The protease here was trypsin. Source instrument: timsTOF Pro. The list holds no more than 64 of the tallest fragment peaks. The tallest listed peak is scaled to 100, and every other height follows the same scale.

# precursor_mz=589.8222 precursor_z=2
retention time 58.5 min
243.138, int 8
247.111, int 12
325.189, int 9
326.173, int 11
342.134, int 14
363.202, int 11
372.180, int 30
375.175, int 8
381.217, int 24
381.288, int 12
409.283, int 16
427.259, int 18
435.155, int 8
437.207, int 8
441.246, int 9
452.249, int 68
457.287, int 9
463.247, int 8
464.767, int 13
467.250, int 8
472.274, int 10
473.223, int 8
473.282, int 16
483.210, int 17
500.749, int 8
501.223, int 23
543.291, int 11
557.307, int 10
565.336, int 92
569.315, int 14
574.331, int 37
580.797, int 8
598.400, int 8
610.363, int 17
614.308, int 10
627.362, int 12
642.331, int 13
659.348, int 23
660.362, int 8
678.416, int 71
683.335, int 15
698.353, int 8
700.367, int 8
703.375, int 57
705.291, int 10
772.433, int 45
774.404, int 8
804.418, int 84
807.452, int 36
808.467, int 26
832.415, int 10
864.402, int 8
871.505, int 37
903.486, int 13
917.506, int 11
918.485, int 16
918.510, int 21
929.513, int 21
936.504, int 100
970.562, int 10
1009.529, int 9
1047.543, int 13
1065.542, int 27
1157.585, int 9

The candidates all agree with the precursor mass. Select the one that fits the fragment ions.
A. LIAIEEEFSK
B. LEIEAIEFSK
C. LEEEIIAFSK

Option C.

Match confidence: 99%
Interpreted peaks: b2 (243.138), y3-H2O (363.202), b3 (372.180), y3 (381.217), int(EIIA) (427.259), y4 (452.249), a4 (473.223), b4-H2O (483.210), b4 (501.223), y5 (565.336), b5 (614.308), y6 (678.416), y7 (807.452), y8-H2O (918.485), y8 (936.504), y9-H2O (1047.543), y9 (1065.542)